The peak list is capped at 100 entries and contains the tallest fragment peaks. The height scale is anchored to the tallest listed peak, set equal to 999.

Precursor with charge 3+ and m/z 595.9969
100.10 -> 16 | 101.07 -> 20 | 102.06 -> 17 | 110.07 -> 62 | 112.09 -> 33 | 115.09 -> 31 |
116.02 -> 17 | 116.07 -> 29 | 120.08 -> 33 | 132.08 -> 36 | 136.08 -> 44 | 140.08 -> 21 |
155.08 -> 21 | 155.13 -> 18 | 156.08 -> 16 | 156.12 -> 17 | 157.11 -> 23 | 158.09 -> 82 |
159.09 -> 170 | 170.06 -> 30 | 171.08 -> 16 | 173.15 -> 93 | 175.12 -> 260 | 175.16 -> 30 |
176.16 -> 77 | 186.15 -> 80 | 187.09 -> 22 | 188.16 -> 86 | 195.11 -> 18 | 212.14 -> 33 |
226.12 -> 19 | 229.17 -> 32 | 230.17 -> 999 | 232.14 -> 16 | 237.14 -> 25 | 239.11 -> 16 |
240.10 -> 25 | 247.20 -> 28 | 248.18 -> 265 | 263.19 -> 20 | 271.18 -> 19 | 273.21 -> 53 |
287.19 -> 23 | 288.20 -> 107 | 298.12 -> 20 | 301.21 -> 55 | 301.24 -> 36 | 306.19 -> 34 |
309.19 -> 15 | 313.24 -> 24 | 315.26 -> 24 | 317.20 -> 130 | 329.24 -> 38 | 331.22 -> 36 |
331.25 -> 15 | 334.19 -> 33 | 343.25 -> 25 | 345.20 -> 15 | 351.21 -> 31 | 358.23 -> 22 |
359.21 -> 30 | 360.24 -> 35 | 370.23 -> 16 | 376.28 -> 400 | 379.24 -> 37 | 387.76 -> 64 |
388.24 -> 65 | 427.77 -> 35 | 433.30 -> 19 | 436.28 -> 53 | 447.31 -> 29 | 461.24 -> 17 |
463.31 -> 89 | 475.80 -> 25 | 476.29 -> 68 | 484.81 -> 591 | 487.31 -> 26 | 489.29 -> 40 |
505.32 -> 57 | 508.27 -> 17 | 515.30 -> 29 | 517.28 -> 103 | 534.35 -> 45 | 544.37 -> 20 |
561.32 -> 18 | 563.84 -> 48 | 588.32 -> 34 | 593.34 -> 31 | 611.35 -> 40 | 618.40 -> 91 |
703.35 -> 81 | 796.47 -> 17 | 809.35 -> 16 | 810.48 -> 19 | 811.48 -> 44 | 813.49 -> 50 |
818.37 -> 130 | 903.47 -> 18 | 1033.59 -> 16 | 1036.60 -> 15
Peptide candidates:
#1 [+229.1629]-SAEADDPPRLEK[+229.1629] | secure
PTMs: a TMT 6/10/11-plex tag on the N-terminus and a TMT 6/10/11-plex tag on K12 | Elemental formula: C71[13C]8H130N18[15N]2O26 | Calculated monoisotopic mass: 1784.9674 Da | Mass error: +0.8 ppm | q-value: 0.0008 | From protein: Uncharacterized protein (EHUX00137_LOCUS11919, A0A7S3S259) | Residues whose order the peaks leave open: none
Peak identities: 102.06 [Imm-E]; 112.09 [Imm-R-NH3]; 230.17 [cleaved tag]; 317.20 [b1+]; 351.21 [int. PPR]; 360.24 [a2+]; 370.23 [b2-H2O+]; 376.28 [y1+]; 379.24 [y4-NH3++]; 387.76 [y4++]; 388.24 [b2+]; 427.77 [y5-NH3++]; 436.28 [y5++]; 475.80 [y6-H2O++]; 476.29 [y6-NH3++]; 484.81 [y6++]; 487.31 [y2-H2O+]; 489.29 [a3+]; 505.32 [y2+]; 517.28 [b3+]; 588.32 [b4+]; 593.34 [int. PPRLE]; 618.40 [y3+]; 703.35 [b5+]; 818.37 [b6+]

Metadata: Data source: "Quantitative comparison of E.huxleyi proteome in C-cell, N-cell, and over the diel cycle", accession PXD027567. The biological material was derived from Emiliania huxleyi. Protein digestion was performed with trypsin. Peptides were fragmented with HCD and the spectra were recorded on Q Exactive HF.